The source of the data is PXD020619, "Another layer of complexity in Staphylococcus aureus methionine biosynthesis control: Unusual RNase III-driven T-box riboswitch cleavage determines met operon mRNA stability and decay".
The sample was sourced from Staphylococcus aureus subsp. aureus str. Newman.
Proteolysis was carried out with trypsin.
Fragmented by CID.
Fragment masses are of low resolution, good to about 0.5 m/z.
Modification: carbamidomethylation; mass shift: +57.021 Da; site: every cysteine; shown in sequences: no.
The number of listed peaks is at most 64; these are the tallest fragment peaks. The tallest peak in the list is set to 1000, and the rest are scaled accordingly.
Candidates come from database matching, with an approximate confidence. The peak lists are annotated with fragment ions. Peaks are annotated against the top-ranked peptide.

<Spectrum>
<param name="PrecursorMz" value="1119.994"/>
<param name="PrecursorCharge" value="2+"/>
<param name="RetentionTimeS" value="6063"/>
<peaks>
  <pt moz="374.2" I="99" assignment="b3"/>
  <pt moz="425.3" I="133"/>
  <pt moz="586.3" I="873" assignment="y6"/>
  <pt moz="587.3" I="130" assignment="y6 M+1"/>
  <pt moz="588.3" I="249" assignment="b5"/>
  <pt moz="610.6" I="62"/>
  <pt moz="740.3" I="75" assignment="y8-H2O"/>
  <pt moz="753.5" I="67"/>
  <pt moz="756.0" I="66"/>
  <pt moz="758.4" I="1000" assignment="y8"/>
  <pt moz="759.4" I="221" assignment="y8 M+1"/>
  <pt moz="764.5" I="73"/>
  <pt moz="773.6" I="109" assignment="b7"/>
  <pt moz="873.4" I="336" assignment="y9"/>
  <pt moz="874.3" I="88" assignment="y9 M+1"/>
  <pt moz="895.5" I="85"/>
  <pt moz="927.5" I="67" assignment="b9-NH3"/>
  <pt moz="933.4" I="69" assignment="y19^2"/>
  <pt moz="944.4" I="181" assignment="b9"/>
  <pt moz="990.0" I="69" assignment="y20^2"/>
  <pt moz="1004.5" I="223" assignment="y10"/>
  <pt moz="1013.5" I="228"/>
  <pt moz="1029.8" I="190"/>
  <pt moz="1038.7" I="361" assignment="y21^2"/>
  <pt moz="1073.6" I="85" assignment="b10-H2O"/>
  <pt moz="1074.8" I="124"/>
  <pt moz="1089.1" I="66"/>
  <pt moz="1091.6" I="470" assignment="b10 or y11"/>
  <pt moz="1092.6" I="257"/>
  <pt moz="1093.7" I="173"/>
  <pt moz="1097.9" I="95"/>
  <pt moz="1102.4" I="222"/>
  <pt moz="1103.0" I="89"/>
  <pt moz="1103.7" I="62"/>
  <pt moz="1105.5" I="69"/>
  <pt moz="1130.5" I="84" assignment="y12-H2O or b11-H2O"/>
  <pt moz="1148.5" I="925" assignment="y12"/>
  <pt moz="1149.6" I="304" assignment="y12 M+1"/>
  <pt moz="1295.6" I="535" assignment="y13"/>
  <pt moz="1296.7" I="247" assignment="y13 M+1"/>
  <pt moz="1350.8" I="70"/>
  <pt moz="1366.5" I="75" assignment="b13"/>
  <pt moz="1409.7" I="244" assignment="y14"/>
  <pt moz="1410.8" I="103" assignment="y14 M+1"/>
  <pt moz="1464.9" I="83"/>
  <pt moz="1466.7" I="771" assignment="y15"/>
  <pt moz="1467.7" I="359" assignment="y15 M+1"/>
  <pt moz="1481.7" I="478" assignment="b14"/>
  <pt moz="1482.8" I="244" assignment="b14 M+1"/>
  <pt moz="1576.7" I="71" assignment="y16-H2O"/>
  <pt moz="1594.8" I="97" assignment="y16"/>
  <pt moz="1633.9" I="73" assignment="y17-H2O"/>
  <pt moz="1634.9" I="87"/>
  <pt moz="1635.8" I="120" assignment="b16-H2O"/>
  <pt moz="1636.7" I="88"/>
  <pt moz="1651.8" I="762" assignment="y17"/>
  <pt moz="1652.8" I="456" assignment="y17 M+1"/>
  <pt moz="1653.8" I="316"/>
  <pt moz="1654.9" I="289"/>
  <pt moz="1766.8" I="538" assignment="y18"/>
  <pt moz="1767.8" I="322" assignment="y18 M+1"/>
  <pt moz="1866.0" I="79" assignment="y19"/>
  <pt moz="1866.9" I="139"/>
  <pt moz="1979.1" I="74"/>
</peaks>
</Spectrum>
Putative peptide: YPLVDGQGNFGSMDGDGAAAMR[Label:13C(6)15N(4)]
Estimated probability: 0.99
Formula: C87[13C]6H141N23[15N]4O33S2; Backbone bonds with an ion: 14 of 21; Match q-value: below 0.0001; Order not fixed by the main ion series: G11-S12, G15-D16, G17-R22